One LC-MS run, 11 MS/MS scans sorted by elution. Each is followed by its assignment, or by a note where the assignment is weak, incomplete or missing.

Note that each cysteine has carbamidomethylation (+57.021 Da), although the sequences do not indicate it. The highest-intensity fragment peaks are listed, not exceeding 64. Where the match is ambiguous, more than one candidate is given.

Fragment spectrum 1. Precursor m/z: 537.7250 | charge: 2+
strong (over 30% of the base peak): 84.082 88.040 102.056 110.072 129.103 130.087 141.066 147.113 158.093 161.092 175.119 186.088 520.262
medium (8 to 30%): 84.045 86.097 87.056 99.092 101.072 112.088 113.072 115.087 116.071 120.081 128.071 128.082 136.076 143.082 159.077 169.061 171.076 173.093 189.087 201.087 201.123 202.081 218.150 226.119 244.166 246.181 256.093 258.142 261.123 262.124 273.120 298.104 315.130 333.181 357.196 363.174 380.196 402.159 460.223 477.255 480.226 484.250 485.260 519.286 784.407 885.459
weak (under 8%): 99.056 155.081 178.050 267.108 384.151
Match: no reliable match

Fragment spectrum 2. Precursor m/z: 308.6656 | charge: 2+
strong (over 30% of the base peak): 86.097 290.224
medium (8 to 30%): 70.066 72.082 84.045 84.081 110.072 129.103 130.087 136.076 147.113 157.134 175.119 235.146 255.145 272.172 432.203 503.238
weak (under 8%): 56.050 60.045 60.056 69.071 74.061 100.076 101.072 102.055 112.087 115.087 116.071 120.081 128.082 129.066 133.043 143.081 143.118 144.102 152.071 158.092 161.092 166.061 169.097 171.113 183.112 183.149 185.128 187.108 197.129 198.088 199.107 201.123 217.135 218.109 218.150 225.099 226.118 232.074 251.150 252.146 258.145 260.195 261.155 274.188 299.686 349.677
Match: no confident match

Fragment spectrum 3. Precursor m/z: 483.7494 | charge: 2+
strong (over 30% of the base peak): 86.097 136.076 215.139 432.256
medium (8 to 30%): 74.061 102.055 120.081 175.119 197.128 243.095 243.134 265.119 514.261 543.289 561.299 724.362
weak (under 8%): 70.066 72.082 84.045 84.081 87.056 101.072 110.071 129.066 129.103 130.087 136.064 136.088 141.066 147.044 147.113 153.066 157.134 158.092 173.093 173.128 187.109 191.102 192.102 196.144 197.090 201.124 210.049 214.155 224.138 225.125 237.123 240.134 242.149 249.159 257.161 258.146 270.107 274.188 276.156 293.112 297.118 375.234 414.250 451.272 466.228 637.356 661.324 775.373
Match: ELYEGTVR
How sure: good
Matched peaks:
m/z 72.082: imm. V
m/z 74.061: imm. T
m/z 84.045: imm. E-H2O
m/z 86.097: imm. L/I
m/z 102.055: a1
m/z 136.076: imm. Y
m/z 158.092: y1-NH3
m/z 173.128: TV-CO internal
m/z 175.119: y1
m/z 201.124: TV internal
m/z 215.139: a2
m/z 225.125: b2-H2O
m/z 240.134: GTV-H2O internal
m/z 243.134: b2
m/z 257.161: y2-NH3
m/z 258.146: GTV internal
m/z 265.119: YE-CO internal
m/z 274.188: y2
m/z 293.112: YE internal
m/z 375.234: y3
m/z 414.250: y4-H2O
m/z 432.256: y4
m/z 543.289: y5-H2O
m/z 561.299: y5
m/z 724.362: y6

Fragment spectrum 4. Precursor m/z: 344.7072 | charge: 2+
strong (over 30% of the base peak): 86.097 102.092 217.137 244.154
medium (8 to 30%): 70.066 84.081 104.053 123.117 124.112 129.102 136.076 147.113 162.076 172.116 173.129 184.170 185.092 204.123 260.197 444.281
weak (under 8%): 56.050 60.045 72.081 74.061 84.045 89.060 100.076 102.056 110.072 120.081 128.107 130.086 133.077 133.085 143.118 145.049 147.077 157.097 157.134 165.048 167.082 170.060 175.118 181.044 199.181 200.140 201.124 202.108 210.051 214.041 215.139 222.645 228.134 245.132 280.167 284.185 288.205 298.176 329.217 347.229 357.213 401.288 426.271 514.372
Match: no reliable match

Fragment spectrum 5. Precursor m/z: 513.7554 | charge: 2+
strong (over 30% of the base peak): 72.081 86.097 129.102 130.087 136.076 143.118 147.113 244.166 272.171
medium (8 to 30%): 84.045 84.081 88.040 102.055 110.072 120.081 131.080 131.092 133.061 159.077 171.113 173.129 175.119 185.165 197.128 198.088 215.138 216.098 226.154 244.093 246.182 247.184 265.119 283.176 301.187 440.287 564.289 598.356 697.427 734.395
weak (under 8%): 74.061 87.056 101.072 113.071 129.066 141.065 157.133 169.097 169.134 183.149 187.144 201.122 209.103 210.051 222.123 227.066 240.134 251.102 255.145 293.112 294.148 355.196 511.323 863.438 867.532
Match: YEGIQFNR
How sure: tentative
Matched peaks:
m/z 84.045: imm. E-H2O
m/z 86.097: imm. L/I
m/z 87.056: imm. N
m/z 101.072: imm. Q
m/z 102.055: imm. E
m/z 120.081: imm. F
m/z 136.076: imm. Y
m/z 175.119: y1
m/z 265.119: a2
m/z 293.112: b2
m/z 564.289: y4
m/z 734.395: y6
m/z 863.438: y7
Probably mixed in: GTGIVSAPVPK, charge 2, m/z 513.30; its peaks: y1 147.113, b2 159.077, b3 216.098, y2 244.166, y4 440.287, y5 511.323, y6 598.356, y7 697.427, y9 867.532

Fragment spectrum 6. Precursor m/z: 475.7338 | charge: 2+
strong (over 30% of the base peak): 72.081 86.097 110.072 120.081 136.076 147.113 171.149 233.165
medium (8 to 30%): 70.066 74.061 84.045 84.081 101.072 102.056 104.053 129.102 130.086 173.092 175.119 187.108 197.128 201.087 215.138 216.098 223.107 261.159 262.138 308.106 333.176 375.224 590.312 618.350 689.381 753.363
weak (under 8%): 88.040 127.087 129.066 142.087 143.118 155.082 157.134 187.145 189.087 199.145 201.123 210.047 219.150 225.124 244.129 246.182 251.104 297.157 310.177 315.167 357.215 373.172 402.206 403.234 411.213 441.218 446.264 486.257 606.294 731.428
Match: no reliable match

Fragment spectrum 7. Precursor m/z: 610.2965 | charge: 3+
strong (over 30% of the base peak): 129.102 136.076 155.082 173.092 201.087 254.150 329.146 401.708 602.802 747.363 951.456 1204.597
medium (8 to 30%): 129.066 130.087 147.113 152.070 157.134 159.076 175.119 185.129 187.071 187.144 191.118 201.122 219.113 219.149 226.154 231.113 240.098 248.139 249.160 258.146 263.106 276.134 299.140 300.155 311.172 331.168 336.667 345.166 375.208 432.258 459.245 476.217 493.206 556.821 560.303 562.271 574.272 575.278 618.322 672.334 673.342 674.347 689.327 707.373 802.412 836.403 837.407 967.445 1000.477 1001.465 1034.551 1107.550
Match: none found

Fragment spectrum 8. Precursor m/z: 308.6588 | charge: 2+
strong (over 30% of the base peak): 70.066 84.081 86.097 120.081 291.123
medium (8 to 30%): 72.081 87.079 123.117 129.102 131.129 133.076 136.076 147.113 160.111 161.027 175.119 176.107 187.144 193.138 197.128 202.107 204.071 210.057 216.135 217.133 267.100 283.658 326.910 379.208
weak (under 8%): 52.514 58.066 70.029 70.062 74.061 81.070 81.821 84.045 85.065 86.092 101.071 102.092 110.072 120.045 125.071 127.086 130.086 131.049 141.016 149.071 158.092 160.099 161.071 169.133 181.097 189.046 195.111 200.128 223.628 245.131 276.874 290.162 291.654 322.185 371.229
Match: none found

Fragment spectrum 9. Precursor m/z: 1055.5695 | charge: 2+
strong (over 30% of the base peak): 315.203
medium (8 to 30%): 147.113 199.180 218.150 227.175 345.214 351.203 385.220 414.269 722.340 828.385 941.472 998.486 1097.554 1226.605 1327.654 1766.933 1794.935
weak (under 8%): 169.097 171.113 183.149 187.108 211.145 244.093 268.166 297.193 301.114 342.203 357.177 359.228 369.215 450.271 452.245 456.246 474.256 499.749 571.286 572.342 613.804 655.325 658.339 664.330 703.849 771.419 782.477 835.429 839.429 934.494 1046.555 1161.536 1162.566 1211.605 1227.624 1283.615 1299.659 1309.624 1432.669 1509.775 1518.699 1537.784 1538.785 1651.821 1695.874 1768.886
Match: no confident match
Several fragments fit a peptide of similar m/z: RLDGEQEIGVETPIGTVPAK, charge 2, m/z 1055.07; its peaks: y1 147.113, y2 218.150, y3 315.203, b3 385.220, y4 414.269, b5 571.286, y6 572.342, y8 782.477, b7 828.385, b8 941.472, b9 998.486, b10 1097.554, b11 1226.605, b12 1327.654, b14 1537.784, b17 1794.935

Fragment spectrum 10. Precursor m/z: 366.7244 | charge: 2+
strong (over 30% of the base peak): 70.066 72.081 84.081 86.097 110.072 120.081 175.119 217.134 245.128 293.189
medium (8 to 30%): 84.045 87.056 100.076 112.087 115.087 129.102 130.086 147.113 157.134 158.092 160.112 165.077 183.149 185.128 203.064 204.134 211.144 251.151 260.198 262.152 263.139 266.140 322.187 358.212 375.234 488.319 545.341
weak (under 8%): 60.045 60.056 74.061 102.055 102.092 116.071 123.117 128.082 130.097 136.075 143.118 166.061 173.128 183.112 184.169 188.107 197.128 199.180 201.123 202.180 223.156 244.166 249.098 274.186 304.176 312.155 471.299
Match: unknown

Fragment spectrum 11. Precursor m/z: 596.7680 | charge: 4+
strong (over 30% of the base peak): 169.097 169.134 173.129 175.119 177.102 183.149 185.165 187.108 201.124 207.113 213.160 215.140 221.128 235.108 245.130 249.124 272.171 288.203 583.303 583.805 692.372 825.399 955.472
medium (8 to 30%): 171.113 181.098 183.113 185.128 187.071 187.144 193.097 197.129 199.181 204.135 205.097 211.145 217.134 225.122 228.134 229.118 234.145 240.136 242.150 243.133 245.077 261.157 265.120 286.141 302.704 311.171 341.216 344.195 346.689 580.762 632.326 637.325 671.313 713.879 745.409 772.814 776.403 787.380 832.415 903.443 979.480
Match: no peptide assigned

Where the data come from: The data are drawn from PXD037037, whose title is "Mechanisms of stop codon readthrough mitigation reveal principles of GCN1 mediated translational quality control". Organisms in this study: Caenorhabditis elegans and Homo sapiens. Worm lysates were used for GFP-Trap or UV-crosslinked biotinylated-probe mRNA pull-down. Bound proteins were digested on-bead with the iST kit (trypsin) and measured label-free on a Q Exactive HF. Digestion: trypsin. MS2 spectra: HCD, acquired on Q Exactive HF.